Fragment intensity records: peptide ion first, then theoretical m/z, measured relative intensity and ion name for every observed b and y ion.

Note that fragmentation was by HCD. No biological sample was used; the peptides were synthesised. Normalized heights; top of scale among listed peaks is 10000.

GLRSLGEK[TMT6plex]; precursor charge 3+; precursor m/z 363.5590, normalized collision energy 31
{171.1128, 800} <b2>
{253.1628, 400} <y2 2+>
{292.6794, 100} <b6 2+>
{327.2139, 1000} <b3>
{376.2757, 10000} <y1>
{414.2459, 1600} <b4>
{459.7821, 1801} <y6 2+>
{505.3183, 1801} <y2>
{527.3300, 1000} <b5>
{562.3398, 3401} <y3>
{584.3515, 2400} <b6>

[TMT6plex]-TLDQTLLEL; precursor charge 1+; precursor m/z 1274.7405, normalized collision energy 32
{331.2179, 2900} <b1>
{444.3019, 1899} <b2>
{559.3289, 10000} <b3>
{687.3875, 3401} <b4>
{788.4351, 4900} <b5>
{901.5192, 4500} <b6>
{1014.6033, 1899} <b7>
{1143.6459, 1000} <b8>

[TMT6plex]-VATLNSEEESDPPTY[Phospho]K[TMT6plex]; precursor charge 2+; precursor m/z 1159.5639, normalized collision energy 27
{329.2386, 500} <b1>
{376.2757, 400} <y1>
{400.2757, 400} <b2>
{501.3234, 300} <b3>
{614.4075, 400} <b4>
{619.3054, 200} <y2>
{720.3531, 100} <y3>
{728.4504, 400} <b5>
{815.4824, 100} <b6>
{817.4058, 200} <y4>
{914.4586, 10000} <y5>
{944.5250, 300} <b7>
{1029.4856, 100} <y6>
{1073.5676, 300} <b8>
{1116.5176, 200} <y7>
{1202.6102, 400} <b9>
{1289.6422, 200} <b10>
{1404.6692, 5200} <b11>

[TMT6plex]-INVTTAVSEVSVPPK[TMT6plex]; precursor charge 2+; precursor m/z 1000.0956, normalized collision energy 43
{343.2543, 3101} <b1>
{376.2757, 10000} <y1>
{457.2972, 5698} <b2>
{473.3285, 5801} <y2>
{556.3656, 2500} <b3>
{570.3813, 7100} <y3>
{657.4133, 2300} <b4>
{669.4497, 200} <y4>
{758.4610, 2400} <b5>
{829.4981, 3000} <b6>
{928.5665, 1600} <b7>
{1015.5985, 700} <b8>
{1144.6411, 700} <b9>
{1243.7096, 200} <b10>

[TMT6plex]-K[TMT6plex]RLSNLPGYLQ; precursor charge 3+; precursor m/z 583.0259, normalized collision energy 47
{147.0764, 10000} <y1>
{260.1605, 1710} <y2>
{294.2177, 132} <b1 2+>
{372.2682, 921} <b2 2+>
{472.3263, 658} <b4 2+>
{529.3478, 8423} <b5 2+>
{585.8898, 2500} <b6 2+>
{587.4281, 789} <b1>
{634.4162, 2632} <b7 2+>
{662.9269, 3948} <b8 2+>
{743.5292, 132} <b2>
{744.4586, 132} <b9 2+>
{943.6453, 132} <b4>
{1057.6882, 658} <b5>
{1170.7723, 526} <b6>
{1324.8466, 132} <b8>

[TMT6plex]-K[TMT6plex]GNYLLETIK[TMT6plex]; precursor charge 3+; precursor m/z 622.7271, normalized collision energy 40
{294.2177, 400} <b1 2+>
{322.7284, 500} <b2 2+>
{376.2757, 8101} <y1>
{379.7499, 6602} <b3 2+>
{461.2816, 10000} <b4 2+>
{489.3598, 3501} <y2>
{517.8236, 9502} <b5 2+>
{574.3656, 4199} <b6 2+>
{587.4281, 700} <b1>
{590.4075, 5098} <y3>
{638.8869, 4500} <b7 2+>
{644.4496, 300} <b2>
{689.4108, 1400} <b8 2+>
{719.4501, 5200} <y4>
{758.4925, 1700} <b3>
{832.5341, 4500} <y5>
{921.5558, 1899} <b4>
{945.6182, 1100} <y6>
{1034.6399, 1600} <b5>
{1108.6815, 400} <y7>
{1147.7240, 800} <b6>
{1222.7245, 300} <y8>
{1276.7666, 1000} <b7>
{1279.7460, 600} <y9>
{1377.8142, 400} <b8>

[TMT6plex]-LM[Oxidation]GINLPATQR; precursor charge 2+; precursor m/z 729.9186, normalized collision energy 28
{175.1190, 6802} <y1>
{303.1775, 1200} <y2>
{343.2543, 10000} <b1>
{404.2252, 800} <y3>
{490.2897, 2400} <b2>
{547.3112, 400} <b3>
{572.3151, 4399} <y5>
{660.3952, 1600} <b4>
{685.3992, 1200} <y6>
{774.4381, 2000} <b5>
{799.4421, 2000} <y7>
{887.5222, 3999} <b6>
{912.5261, 400} <y8>
{969.5476, 2000} <y9>
{1055.6121, 800} <b8>
{1116.5830, 1600} <y10>
{1156.6598, 400} <b9>

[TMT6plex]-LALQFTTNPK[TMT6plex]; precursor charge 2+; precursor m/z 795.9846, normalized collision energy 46
{343.2543, 9399} <b1>
{376.2757, 2700} <y1>
{414.2914, 10000} <b2>
{473.3285, 7900} <y2>
{527.3754, 4500} <b3>
{587.3714, 600} <y3>
{655.4340, 3501} <b4>
{688.4191, 400} <y4>
{789.4668, 300} <y5>
{802.5024, 800} <b5>
{903.5501, 300} <b6>
{936.5352, 100} <y6>

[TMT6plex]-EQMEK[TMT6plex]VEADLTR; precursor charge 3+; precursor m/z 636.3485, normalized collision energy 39
{175.1190, 6401} <y1>
{276.1666, 700} <y2>
{359.2128, 2500} <b1>
{389.2507, 10000} <y3>
{487.2714, 1801} <b2>
{504.2776, 500} <y4>
{552.8098, 3000} <b5 2+>
{575.3148, 1899} <y5>
{580.8455, 1000} <y8 2+>
{602.3440, 1600} <b6 2+>
{618.3119, 900} <b3>
{645.3668, 500} <y9 2+>
{666.8653, 2400} <b7 2+>
{702.3839, 800} <b8 2+>
{704.3574, 700} <y6>
{710.8870, 900} <y10 2+>
{747.3544, 1100} <b4>
{759.8973, 8799} <b9 2+>
{774.9163, 1100} <y11 2+>
{803.4258, 700} <y7>
{816.4394, 900} <b10 2+>
{866.9632, 1700} <b11 2+>

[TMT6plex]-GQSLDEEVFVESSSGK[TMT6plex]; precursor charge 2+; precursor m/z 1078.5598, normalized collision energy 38
{287.1917, 2500} <b1>
{376.2757, 3501} <y1>
{415.2502, 3899} <b2>
{433.2972, 3501} <y2>
{502.2823, 4099} <b3>
{520.3292, 3101} <y3>
{607.3613, 2800} <y4>
{615.3663, 2100} <b4>
{694.3933, 5400} <y5>
{730.3933, 10000} <b5>
{823.4359, 3899} <y6>
{859.4359, 3201} <b6>
{922.5043, 2400} <y7>
{988.4785, 6899} <b7>
{1087.5469, 3799} <b8>
{1168.6411, 1100} <y9>
{1234.6154, 2300} <b9>
{1297.6837, 500} <y10>
{1333.6837, 900} <b10>
{1426.7263, 800} <y11>
{1462.7263, 700} <b11>
{1541.7533, 300} <y12>

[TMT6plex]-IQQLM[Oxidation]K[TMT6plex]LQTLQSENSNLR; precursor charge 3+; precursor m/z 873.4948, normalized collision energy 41
{175.1190, 7402} <y1>
{288.2030, 1300} <y2>
{343.2543, 10000} <b1>
{402.2459, 1000} <y3>
{471.3128, 6802} <b2>
{489.2780, 1801} <y4>
{599.3714, 7402} <b3>
{603.3209, 4099} <y5>
{608.8781, 600} <b6 2+>
{665.4200, 500} <b7 2+>
{712.4555, 3201} <b4>
{729.4493, 400} <b8 2+>
{732.3635, 1200} <y6>
{779.9732, 400} <b9 2+>
{819.3955, 2600} <y7>
{836.5152, 300} <b10 2+>
{859.4909, 300} <b5>
{880.4968, 700} <y13 2+>
{900.5445, 300} <b11 2+>
{947.4541, 2400} <y8>
{1060.5382, 2100} <y9>
{1161.5858, 2000} <y10>
{1289.6444, 1400} <y11>
{1402.7285, 1100} <y12>

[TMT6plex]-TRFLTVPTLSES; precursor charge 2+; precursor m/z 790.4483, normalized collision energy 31
{106.0499, 200} <y1>
{235.0925, 900} <y2>
{322.1245, 1200} <y3>
{331.2179, 200} <b1>
{435.2086, 700} <y4>
{474.2974, 3601} <b6 2+>
{487.3190, 400} <b2>
{522.8238, 1801} <b7 2+>
{536.2562, 200} <y5>
{573.3477, 7500} <b8 2+>
{629.8896, 9302} <b9 2+>
{633.3090, 5601} <y6>
{673.4057, 9302} <b10 2+>
{732.3774, 400} <y7>
{737.9270, 10000} <b11 2+>
{848.5192, 900} <b5>
{947.5876, 5698} <b6>
{1145.6880, 1500} <b8>
{1249.6787, 100} <y11>
{1258.7721, 1100} <b9>
{1345.8041, 600} <b10>

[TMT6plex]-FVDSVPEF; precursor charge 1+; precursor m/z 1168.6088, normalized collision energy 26
{377.2386, 500} <b1>
{392.1816, 400} <y3>
{476.3070, 800} <b2>
{591.3340, 2700} <b3>
{678.3660, 3301} <b4>
{777.4344, 10000} <b5>
{874.4872, 200} <b6>
{1003.5298, 1000} <b7>